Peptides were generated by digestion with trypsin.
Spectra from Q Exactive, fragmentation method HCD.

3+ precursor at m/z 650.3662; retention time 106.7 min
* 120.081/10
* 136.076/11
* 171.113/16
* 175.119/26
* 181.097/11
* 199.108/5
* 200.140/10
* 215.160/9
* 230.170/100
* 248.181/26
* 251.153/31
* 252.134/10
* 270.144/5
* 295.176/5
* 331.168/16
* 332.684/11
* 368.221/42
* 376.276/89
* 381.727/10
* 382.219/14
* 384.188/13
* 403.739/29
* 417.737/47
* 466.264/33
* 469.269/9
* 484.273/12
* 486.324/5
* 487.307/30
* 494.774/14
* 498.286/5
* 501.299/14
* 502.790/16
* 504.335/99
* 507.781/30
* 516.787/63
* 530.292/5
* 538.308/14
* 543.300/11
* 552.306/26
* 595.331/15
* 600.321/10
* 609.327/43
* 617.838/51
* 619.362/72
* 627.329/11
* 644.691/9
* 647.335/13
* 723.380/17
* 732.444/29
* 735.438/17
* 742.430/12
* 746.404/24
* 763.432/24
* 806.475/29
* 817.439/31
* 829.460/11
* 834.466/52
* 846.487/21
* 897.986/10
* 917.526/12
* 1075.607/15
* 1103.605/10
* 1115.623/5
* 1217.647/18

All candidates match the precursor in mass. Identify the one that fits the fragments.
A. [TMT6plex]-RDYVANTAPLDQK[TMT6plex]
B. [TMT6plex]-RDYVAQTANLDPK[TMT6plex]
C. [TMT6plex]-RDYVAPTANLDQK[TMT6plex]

Select C ([TMT6plex]-RDYVAPTANLDQK[TMT6plex]). The number of matched b and y ions is 15 for A, 9 for B and 21 for C.

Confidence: confident
Fragment assignments: 230.17: intact tag, 504.34: y2, 376.28: y1, 619.36: y3, 516.79: b7²⁺, 834.47: b5, 417.74: b5²⁺, 609.33: b9²⁺, 466.26: b6²⁺, 251.15: b2²⁺, 817.44: b5-NH3, 507.78: b7-H2O²⁺, 487.31: y2-NH3, 732.44: y4, 806.48: a5, 552.31: b8²⁺, 746.40: b4-NH3, 763.43: b4, 846.49: y5, 1217.65: b9, 723.38: b11²⁺, 735.44: a4, 171.11: int. VA, 1075.61: a8, 382.22: b4²⁺, 501.30: b2, 647.34: b3-NH3, 384.19: int. PTAN, 917.53: y6, 484.27: b2-NH3, 181.10: int. PT-H2O, 136.08: immonium Y, 332.68: b3²⁺, 543.30: b8-H2O²⁺, 829.46: y5-NH3, 252.13: int. APT-H2O, 1103.61: b8, 600.32: b9-H2O²⁺, 644.69: prec-NH3³⁺, 199.11: int. PT, 270.14: int. APT, 486.32: y2-H2O, 1115.62: y8